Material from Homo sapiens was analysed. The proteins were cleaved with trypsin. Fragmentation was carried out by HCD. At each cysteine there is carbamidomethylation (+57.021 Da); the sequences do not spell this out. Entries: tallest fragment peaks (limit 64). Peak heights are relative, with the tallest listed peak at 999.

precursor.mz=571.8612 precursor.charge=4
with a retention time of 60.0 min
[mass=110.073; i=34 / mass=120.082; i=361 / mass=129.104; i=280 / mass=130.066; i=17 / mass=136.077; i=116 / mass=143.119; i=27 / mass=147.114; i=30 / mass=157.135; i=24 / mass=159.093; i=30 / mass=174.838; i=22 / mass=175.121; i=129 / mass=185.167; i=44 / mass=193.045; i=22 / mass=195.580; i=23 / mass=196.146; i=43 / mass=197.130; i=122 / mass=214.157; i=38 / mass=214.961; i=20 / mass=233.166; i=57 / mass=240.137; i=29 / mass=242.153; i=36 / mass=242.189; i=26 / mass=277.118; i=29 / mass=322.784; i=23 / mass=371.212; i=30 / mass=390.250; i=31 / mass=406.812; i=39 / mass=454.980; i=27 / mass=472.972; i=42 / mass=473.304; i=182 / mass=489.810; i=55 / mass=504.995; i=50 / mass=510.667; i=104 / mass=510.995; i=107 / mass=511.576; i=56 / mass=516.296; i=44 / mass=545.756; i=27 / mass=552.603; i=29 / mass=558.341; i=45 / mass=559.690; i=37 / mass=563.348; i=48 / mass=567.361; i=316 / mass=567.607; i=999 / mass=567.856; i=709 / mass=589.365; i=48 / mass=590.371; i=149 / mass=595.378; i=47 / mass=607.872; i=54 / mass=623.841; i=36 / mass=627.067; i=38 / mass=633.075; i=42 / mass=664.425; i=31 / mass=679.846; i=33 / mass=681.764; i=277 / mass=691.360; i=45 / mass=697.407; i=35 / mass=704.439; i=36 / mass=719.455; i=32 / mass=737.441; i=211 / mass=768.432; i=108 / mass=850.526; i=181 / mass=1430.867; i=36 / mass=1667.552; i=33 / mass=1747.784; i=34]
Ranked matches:
1. QLFLKAQKIVHKLFSLSKR [99%]
Modifications: none
Formula: C108H182N30O24
Calculated mass: 2283.3943 Da
Matched intensity: 63%
Source protein: BMP/retinoic acid-inducible neural-specific protein 3 (BRINP3, Q76B58)
Location: 364-382
Organism: Homo sapiens
Measured neutral mass: 2283.416 Da
Interpreted peaks:
110.07	Imm-H
120.08	Imm-F
175.12	y1
214.16	a2
242.15	b2
242.19	int LK
371.21	b3-H2O
390.25	y3
489.81	y8++
511.58	y17++++
558.34	y9++
567.36	p-H2O++++
567.61	p-NH3++++
567.86	p-NH3++++ 13C
590.37	y5
607.87	y10++
664.43	y11++
681.76	y17+++
719.46	y18+++
737.44	y6
850.53	y7